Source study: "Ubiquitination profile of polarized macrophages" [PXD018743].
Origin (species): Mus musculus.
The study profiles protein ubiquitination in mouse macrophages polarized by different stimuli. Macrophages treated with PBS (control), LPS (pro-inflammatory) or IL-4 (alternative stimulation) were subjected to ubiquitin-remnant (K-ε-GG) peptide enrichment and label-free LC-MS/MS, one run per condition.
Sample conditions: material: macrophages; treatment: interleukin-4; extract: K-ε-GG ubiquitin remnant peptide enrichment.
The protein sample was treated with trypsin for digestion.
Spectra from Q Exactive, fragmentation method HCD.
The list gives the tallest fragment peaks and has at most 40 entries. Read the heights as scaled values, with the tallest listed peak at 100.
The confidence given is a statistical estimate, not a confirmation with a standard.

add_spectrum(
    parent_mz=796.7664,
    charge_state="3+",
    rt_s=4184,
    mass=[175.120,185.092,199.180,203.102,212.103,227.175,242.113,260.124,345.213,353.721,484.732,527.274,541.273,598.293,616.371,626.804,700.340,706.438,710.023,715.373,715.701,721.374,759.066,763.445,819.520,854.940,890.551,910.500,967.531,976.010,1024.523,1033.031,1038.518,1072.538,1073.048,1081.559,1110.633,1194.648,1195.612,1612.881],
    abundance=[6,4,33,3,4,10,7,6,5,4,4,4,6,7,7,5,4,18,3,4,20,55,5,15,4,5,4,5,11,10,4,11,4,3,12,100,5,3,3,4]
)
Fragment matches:
| m/z | ion |
|---|---|
| 175.120 | y1+ |
| 616.371 | y5+ |
| 763.445 | y6+ |
| 910.500 | y7+ |
| 967.531 | y8+ |
| 1081.559 | y9+ |
| 1194.648 | y10+ |
| 854.940 | y14++ |
| 976.010 | y15++ |
| 1033.031 | y16++ |
| 721.374 | y17+++ |
| 759.066 | y18+++ |
| 227.175 | b2+ |
| 1024.523 | y16-NH3++ |
| 1072.538 | y17-H2O++ |
| 1073.048 | y17-NH3++ |
| 199.180 | a2+ |
| 212.103 | int. PN |
Best match: ILPNK[GG]NRDELNGFFNTLIR, probability 99%
Mods: a diglycine remnant of ubiquitin on K5; Chemical formula: C106H170N32O31; Precursor mass error: +2.7 ppm; Intensity explained: 70%; Cleavages seen: 12 of 18; Source protein: Thromboxane-A synthase (Tbxas1, P36423); Precursor neutral mass: 2387.277 Da; Order taken from the database: N6-E9, N15-I18
Apparently also in the isolation window: TTGIVMDSGDGVTHTVPIYEGYALPHAILR, 4+, precursor 796.66. Ions: b2+ 203.102, b3+ 260.124, y6+ 706.438, y7+ 819.520, y8+ 890.551, y10+ 1110.633, y14+ 1612.881